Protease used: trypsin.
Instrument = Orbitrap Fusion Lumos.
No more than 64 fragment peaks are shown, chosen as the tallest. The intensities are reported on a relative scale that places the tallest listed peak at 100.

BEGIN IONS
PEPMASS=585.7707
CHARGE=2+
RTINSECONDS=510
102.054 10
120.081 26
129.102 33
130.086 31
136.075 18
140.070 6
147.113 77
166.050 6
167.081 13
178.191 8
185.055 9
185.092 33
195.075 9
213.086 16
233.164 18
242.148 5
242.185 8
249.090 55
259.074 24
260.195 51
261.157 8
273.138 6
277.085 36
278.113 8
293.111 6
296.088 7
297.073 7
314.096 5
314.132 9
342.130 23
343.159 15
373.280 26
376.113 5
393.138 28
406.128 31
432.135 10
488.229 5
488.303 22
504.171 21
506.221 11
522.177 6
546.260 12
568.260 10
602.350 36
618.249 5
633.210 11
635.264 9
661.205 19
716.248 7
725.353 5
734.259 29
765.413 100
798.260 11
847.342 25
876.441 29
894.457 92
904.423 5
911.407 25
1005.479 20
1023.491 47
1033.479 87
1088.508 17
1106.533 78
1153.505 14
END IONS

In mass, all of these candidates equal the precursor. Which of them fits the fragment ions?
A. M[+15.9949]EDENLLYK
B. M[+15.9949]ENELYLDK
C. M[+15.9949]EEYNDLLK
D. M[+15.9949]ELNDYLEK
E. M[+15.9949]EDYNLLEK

Which one? C, M[+15.9949]EEYNDLLK. The counts of b and y ions that match are 4 for A, 4 for B, 11 for C, 4 for D and 4 for E.

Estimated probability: 0.99
Annotation: {"y6": 765.413, "y7": 894.457, "y1": 147.113, "a2": 249.090, "y2": 260.195, "y8": 1023.491, "b2": 277.085, "y5": 602.350, "y1-H2O": 129.102, "b3": 406.128, "y1-NH3": 130.086, "b6-CH4SO": 734.259, "y7-H2O": 876.441, "internal YND": 393.138, "y3": 373.280, "b7-CH4SO": 847.342, "b2-H2O": 259.074, "b3-CH4SO": 342.130, "y4": 488.303, "y8-H2O": 1005.479, "immonium Y": 136.075, "b2-CH4SO": 213.086, "internal NDL": 343.159, "b6": 798.260, "internal YNDL": 506.221, "immonium E": 102.054, "y2-H2O": 242.185, "internal YN": 278.113, "internal EY": 293.111}